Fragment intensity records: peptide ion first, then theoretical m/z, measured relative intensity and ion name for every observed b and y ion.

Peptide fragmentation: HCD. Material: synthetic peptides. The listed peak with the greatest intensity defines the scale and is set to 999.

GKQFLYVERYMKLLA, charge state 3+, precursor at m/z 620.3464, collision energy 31
186.12 999 b2
203.14 579 y2
314.18 399 b3
461.25 233 b4
561.82 280 y9(2+)
643.35 295 y10(2+)
772.41 447 b12(2+)
773.43 632 y12(2+)
828.95 594 b13(2+)
837.46 778 y13(2+)
894.52 163 y7

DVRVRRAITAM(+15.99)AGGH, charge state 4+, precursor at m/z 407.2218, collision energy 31
156.08 999 y1
171.08 33 y4(2+)
213.10 186 y2
244.60 34 y5(2+)
261.50 32 b6(3+)
270.12 317 y3
285.18 30 b7(3+)
322.87 26 b8(3+)
341.16 550 y4
356.55 151 b9(3+)
427.26 30 b7(2+)
429.24 445 b11(3+)
452.92 170 b12(3+)
470.27 98 b4
471.93 253 b13(3+)
483.80 20 b8(2+)
488.19 79 y5
490.94 197 b14(3+)
534.33 40 b9(2+)
559.23 21 y6
569.84 219 b10(2+)
643.36 93 b11(2+)

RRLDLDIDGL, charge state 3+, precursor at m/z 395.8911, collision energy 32
132.10 194 y1
157.11 8 b2(2+)
189.12 67 y2
271.16 290 b4(2+)
327.71 34 b5(2+)
385.22 999 b6(2+)
441.76 76 b7(2+)
499.27 238 b8(2+)
527.79 92 b9(2+)
541.32 17 b4
769.43 16 b6